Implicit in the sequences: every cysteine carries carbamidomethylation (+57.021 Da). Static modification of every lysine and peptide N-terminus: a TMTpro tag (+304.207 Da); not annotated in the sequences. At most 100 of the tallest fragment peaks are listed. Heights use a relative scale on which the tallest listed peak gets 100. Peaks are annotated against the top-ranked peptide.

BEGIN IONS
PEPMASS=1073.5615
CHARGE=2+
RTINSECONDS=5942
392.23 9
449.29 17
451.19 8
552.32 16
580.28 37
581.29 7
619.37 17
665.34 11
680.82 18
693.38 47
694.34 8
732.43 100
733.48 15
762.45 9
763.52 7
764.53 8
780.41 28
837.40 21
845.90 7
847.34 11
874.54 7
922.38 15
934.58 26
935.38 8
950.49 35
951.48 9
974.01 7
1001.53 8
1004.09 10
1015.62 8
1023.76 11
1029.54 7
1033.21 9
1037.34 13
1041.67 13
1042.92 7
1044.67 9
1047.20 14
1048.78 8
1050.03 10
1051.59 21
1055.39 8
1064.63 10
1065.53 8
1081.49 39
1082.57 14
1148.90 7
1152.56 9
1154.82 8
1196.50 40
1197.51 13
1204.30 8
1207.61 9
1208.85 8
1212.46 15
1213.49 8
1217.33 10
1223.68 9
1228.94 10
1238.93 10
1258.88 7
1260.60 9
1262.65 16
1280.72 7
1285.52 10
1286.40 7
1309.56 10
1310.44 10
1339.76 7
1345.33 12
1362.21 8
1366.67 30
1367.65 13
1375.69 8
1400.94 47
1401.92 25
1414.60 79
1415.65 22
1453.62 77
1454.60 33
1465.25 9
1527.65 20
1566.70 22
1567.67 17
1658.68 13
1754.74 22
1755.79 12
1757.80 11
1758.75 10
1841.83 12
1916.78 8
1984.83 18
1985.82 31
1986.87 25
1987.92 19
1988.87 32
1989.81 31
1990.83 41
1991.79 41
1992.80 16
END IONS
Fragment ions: y5 619.37, y6 732.43, y7 847.34, y8 934.58, y9 1081.49, y10 1196.50, y11 1309.56, y12 1366.67, y13 1453.62, y14 1566.70, y16 1754.74, b1 392.23, b2 449.29, b3 580.28, b4 693.38, b5 780.41, b6 837.40, b7 950.49, b8 1065.53, b9 1212.46, b11 1414.60, b12 1527.65, b13 1658.68, b14 1757.80, b5-H2O 762.45, a3 552.32, a4 665.34, prec-H2O^2+ 1064.63, b3 M+1 581.29, b4 M+1 694.34, y6 M+1 733.48, y8 M+1 935.38, b7 M+1 951.48, y9 M+1 1082.57, y10 M+1 1197.51, b9 M+1 1213.49, y11 M+1 1310.44, y12 M+1 1367.65, b11 M+1 1415.65, y13 M+1 1454.60, y14 M+1 1567.67, y16 M+1 1755.79, b14 M+1 1758.75
Peptide: SGMISGLDFSDIMVTIR (confidence 0.99)
PTMs: only the fixed ones
Chemical formula: C87[13C]7H157N21[15N]2O29S2
Monoisotopic mass: 2145.1135 Da
Precursor mass error: -2.3 ppm
Cleavages seen: 14 of 16
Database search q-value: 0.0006
Protein: Electrogenic aspartate/glutamate antiporter SLC25A12, mitochondrial (SLC25A12, O75746)
Location: 174-190
Species: Homo sapiens
Observed mass: 2145.108 Da
Order not shown by the fragments: T15-R17

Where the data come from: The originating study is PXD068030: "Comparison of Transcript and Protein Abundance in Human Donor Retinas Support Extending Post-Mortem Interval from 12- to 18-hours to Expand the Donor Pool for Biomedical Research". The analysed material came from Homo sapiens. The peptides come from proteins digested with trypsin. Which instrument and fragmentation? Orbitrap Eclipse and CID. Fragments were measured at unit resolution, so match them within 0.5 m/z.